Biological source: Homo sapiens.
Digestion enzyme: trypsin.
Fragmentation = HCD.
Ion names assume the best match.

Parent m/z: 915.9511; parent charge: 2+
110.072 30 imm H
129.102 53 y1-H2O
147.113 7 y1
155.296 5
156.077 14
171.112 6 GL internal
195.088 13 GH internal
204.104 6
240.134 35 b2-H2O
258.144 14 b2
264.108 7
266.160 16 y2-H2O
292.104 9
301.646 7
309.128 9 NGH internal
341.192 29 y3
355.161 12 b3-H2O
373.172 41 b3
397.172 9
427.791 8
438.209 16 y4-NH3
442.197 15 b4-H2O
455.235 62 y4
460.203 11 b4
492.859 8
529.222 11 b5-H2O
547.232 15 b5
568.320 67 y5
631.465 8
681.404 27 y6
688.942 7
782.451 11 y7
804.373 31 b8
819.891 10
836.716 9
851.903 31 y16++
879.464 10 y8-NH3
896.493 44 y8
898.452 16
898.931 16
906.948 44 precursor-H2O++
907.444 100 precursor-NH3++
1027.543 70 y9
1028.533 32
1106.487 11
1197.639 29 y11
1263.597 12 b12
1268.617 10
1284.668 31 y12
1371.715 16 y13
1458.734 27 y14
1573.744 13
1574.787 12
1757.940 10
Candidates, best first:
  KEDSSSGLMNTLLNGHK	99%
PTMs: none
Error: -3.6 ppm
Cleavages seen: 14 of 16